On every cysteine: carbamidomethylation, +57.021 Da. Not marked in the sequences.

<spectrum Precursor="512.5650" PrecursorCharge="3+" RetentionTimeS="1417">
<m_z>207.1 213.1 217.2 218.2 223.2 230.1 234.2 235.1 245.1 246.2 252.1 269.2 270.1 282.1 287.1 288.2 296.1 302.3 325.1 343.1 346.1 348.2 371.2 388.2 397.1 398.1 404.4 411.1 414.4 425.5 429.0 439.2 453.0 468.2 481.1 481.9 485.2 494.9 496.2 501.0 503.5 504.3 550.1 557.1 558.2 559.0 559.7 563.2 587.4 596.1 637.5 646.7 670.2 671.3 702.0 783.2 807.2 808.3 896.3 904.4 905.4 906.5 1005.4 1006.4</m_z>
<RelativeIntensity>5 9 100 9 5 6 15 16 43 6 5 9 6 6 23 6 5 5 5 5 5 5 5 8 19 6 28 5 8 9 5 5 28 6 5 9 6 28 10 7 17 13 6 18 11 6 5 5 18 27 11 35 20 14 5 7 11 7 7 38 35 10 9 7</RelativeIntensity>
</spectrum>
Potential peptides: {"DETGQTPHLCYSK": "almost certain"}
Elemental formula: C64H98N18O24S
Precursor error: +0.6 ppm
Bonds covered: 9 of 12
Neutral mass: 1534.673 Da
Order not fixed by the main ion series: D1-E2, G4-Q5, S12-K13
Assignments: 234.2 y2, 397.1 y3, 557.1 y4, 670.2 y5, 807.2 y6, 404.4 y6^2, 904.4 y7, 453.0 y7^2, 1005.4 y8, 503.5 y8^2, 596.1 y10^2, 646.7 y11^2, 245.1 b2, 346.1 b3, 217.2 a2, 398.1 y3 iso1, 808.3 y6 iso1, 1006.4 y8 iso1

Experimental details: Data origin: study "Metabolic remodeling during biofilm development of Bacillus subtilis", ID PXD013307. Taxonomy: Bacillus subtilis subsp. subtilis NCIB 3610 = ATCC 6051 = DSM 10. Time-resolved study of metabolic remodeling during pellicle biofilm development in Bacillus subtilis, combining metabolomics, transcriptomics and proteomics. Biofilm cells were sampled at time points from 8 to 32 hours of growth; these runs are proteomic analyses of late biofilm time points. Sample conditions: strain: NCIB 3610; material: pellicle biofilm cells; time: 32 h. enzyme=trypsin. Which fragmentation method? HCD. Fragments were measured at unit resolution, so match them within 0.5 m/z.